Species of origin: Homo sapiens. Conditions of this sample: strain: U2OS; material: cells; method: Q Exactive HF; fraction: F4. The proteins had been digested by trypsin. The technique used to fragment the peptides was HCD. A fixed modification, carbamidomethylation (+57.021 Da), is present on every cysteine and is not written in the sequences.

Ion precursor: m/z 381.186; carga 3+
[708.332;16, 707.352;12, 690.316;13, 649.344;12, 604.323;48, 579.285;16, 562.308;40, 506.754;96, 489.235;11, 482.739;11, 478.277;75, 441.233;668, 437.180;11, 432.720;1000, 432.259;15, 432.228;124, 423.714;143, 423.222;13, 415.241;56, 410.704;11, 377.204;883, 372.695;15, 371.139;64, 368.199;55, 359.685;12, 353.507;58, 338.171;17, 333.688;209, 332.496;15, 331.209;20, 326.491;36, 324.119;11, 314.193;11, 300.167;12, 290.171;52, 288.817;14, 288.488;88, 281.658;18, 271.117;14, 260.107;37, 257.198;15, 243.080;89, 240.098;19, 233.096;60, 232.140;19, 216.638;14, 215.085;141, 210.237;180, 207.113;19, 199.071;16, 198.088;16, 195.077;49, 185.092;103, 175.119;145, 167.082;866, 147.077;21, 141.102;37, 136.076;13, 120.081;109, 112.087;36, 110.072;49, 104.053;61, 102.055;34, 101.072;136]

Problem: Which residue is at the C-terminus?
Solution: R (arginine).

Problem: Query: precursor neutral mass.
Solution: 1140.536 Da, obtained as 3 × (m/z − 1.00728).

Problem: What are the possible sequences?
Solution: EMQSSFTRR (prob. 0.99)

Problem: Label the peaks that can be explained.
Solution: 175.12 (y_1), 216.64 (y_3^2+), 290.17 (y_4^2+), 333.69 (y_5^2+), 377.20 (y_6^2+), 441.23 (y_7^2+), 506.75 (y_8^2+), 338.17 (y_8^3+), 314.19 (y_2-NH3), 415.24 (y_3-NH3), 562.31 (y_4-NH3), 281.66 (y_4-NH3^2+), 649.34 (y_5-NH3), 368.20 (y_6-H2O^2+), 432.23 (y_7-H2O^2+), 432.72 (y_7-NH3^2+), 243.08 (b_2-H2O), 371.14 (b_3-H2O), 102.06 (a_1), 233.10 (a_2), 260.11 (int MQ), 101.07 (imm Q), 104.05 (imm M), 112.09 (imm R-NH3), 120.08 (imm F)